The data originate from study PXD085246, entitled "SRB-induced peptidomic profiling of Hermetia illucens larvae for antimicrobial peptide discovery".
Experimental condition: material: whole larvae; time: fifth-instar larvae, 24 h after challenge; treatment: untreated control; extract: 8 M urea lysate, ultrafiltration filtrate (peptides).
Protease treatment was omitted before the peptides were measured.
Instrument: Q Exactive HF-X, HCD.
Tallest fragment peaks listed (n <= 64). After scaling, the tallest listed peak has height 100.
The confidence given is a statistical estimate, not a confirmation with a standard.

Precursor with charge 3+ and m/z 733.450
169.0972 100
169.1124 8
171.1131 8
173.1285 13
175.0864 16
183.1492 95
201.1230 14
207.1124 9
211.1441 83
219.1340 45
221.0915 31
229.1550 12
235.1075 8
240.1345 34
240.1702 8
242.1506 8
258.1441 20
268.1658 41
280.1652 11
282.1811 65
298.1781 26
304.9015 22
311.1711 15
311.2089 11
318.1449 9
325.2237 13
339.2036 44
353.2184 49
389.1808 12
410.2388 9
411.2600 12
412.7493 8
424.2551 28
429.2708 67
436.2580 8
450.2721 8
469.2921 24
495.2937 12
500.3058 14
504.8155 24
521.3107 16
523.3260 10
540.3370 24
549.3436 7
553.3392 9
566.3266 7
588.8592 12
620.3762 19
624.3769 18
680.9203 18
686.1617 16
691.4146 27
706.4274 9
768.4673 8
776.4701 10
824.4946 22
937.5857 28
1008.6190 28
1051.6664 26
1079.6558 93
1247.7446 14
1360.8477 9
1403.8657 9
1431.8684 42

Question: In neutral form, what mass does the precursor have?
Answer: 2197.328 Da, which is the difference m/z − 1.00728 multiplied by 3.

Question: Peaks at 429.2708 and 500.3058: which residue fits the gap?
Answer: gap=71.0350; residue=alanine (A); residue mass=71.0371

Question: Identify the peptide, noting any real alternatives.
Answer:
1. APIVRSSIIAAPALAPAVAPLSL, 0.99

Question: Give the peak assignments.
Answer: [(219.13, "y2+"), (429.27, "y4+"), (500.31, "y5+"), (169.10, "b2+"), (282.18, "b3+"), (624.38, "b6+"), (824.49, "b8+"), (412.75, "b8++"), (937.59, "b9+"), (469.29, "b9++"), (1008.62, "b10+"), (504.82, "b10++"), (1079.66, "b11+"), (540.34, "b11++"), (588.86, "b12++"), (1247.74, "b13+"), (1360.85, "b14+"), (680.92, "b14++"), (1431.87, "b15+"), (201.12, "y2-H2O+"), (411.26, "y4-H2O+"), (1051.67, "a11+"), (1403.87, "a15+"), (171.11, "internal AV"), (183.15, "internal PI-CO"), (211.14, "internal PI"), (240.13, "internal AAP"), (242.15, "internal AVA"), (268.17, "internal PAV"), (280.17, "internal PLS-H2O"), (298.18, "internal PLS"), (311.17, "internal AAPA"), (339.20, "internal APAV"), (353.22, "internal IAAP"), (436.26, "internal PAVAP"), (450.27, "internal PALAP"), (521.31, "internal PALAPA"), (549.34, "internal PAVAPL")]

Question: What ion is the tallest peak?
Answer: m/z 169.0972 is identified as b2+, representing the first 2 residues (AP), charge 1+.

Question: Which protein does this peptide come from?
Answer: Uncharacterized protein (HERILL_LOCUS3995, A0A7R8UHV9), residues 51 to 73; number of other genes with the same peptide: 1.

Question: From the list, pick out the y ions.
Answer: y2, y4 and y5.